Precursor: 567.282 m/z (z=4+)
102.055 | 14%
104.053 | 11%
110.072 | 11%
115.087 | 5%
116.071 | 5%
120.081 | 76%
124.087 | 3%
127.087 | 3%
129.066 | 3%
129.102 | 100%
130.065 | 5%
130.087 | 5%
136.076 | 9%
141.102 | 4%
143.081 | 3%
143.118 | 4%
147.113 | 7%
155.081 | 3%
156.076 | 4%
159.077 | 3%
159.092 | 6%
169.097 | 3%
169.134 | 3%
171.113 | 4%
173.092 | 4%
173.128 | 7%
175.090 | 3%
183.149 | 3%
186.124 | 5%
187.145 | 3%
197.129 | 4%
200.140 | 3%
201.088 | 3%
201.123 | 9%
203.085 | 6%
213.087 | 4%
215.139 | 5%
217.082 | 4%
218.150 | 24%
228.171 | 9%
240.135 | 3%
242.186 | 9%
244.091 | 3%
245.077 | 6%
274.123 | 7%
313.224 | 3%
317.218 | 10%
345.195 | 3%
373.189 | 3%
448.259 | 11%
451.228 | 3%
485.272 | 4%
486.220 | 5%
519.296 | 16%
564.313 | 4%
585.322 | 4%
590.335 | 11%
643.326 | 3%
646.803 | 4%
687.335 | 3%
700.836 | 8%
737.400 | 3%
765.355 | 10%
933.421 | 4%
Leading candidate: LKAGDSDGDGKIGADEFAAMVKA - almost certain, 99%
Modified residues: none; Molecular formula: C96H156N26O35S; Calculated monoisotopic mass: 2265.0947 Da; Matched intensity: 45%; Bonds covered: 12 of 22; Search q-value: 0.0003; From protein: Parvalbumin (D2KQG1); Order not shown by the fragments: L1-K2, G4-D5, S6-D7, G8-A14, K22-A23
Assignments: 218.15 [y2+]; 317.22 [y3+]; 448.26 [y4+]; 519.30 [y5+]; 590.34 [y6+]; 737.40 [y7+]; 242.19 [b2+]; 313.22 [b3+]; 485.27 [b5+]; 687.34 [b7+]; 643.33 [b14++]; 700.84 [b15++]; 765.36 [b16++]; 200.14 [y2-H2O+]; 201.12 [y2-NH3+]; 244.09 [AGD internal]; 274.12 [AAM internal]; 373.19 [AAMV internal]; 102.06 [immonium E]; 104.05 [immonium M]; 120.08 [immonium F]

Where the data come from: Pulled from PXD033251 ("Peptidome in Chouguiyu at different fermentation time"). Source species: Siniperca chuatsi. The sample: material: fermented fish (Chouguiyu); treatment: spontaneous fermentation; time: 8 days fermentation; extract: peptide extract (0.01 M HCl, ethanol deproteinised). Digestion: none; peptides measured without protease treatment. Instrument and fragmentation method: Q Exactive HF, HCD.